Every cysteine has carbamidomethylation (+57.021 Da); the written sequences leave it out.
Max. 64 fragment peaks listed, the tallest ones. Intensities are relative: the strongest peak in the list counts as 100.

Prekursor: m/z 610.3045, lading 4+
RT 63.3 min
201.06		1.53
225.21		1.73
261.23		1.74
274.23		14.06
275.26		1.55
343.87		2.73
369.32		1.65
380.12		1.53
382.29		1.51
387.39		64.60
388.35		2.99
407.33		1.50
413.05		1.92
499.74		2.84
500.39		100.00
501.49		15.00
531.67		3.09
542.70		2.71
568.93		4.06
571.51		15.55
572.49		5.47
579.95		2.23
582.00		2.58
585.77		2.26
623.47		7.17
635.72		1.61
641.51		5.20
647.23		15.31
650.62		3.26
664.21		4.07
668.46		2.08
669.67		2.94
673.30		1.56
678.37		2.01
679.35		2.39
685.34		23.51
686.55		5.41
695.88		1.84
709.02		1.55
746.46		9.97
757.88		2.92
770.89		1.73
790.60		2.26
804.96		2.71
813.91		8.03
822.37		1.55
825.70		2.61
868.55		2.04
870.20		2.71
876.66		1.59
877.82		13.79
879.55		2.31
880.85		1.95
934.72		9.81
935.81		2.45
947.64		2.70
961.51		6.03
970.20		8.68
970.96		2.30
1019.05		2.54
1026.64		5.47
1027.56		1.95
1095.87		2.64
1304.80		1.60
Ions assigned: 274.23 y2 +VR, 387.39 y3 +I, 500.39 y4 +L, 571.51 y5 +A, 685.34 y6 +N, 664.21 b5, 877.82 b14++, 934.72 b15++ +N, 970.20 b16++ +A, 1026.64 b17++ +L, 668.46 y6-NH3, 868.55 b14-H2O++, 647.23 b5-NH3 or b16+++, 388.35 y3 iso1, 501.49 y4 iso1, 572.49 y5 iso1
Peptide call: NCELFE(+14.02)KHGEYGFQNALIVR (40%) / NCELFEK(+14.02)HGEYGFQNALIVR (20%) / NCELFEKHGE(+14.02)YGFQNALIVR (15%) / NCE(+14.02)LFEKHGEYGFQNALIVR (10%)
Measured neutral mass: 2437.189 Da

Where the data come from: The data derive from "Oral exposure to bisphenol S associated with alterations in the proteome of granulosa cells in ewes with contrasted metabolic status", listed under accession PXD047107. Organism(s): Ovis aries. The sample was digested using trypsin. These spectra were measured on LTQ Orbitrap Velos. The fragment scans are low resolution (about ±0.5 m/z).